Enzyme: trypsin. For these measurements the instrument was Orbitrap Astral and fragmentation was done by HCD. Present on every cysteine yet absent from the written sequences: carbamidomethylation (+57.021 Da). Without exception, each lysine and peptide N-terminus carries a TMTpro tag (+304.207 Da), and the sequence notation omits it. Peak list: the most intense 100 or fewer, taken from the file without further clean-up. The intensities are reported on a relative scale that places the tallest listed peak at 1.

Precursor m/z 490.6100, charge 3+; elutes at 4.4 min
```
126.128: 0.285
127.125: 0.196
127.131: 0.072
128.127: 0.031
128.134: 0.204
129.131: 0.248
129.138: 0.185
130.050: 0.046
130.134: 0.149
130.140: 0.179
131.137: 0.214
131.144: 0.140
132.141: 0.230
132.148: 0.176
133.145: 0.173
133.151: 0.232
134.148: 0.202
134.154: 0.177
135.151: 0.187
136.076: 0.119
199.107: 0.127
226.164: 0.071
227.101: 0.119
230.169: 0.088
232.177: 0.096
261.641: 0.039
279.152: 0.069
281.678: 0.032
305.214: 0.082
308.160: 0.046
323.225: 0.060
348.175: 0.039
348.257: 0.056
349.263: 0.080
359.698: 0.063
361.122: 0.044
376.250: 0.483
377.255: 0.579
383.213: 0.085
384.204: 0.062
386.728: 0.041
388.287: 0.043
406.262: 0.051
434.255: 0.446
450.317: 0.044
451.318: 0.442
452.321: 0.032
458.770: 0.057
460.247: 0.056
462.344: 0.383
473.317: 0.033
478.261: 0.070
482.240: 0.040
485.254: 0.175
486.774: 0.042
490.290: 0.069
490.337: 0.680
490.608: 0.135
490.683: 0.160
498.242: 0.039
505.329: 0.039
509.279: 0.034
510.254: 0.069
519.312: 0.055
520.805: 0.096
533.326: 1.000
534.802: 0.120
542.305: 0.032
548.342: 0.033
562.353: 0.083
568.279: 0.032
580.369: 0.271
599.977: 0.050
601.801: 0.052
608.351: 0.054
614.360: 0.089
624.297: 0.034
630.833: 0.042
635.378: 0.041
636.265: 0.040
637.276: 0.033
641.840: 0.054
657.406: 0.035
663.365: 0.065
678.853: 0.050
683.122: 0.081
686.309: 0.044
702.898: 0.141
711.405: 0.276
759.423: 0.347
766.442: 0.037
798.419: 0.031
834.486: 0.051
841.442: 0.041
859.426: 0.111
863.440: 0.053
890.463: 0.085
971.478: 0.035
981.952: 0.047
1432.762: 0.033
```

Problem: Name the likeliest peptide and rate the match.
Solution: EVPEMEK [95%]

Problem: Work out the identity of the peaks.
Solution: 126.128 (reporter), 127.125 (reporter), 127.131 (reporter), 128.127 (reporter), 128.134 (reporter), 129.131 (reporter), 129.138 (reporter), 130.134 (reporter), 130.140 (reporter), 131.137 (reporter), 131.144 (reporter), 132.141 (reporter), 132.148 (reporter), 133.145 (reporter), 133.151 (reporter), 134.148 (reporter), 134.154 (reporter), 135.151 (reporter), 226.164 (y1^2), 281.678 (y2-H2O^2), 305.214 (tag ion), 406.262 (a1), 434.255 (b1), 451.318 (y1), 452.321 (y1 M+1), 460.247 (y5-H2O^2), 490.608 (precursor^3), 505.329 (a2), 533.326 (b2), 562.353 (y2-H2O), 580.369 (y2), 711.405 (y3), 759.423 (b4), 890.463 (b5)

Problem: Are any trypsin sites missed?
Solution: No.

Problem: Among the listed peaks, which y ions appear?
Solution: y1, y2 and y3.

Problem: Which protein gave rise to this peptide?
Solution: Proenkephalin-A (PENK, P01210), residues 253 to 259.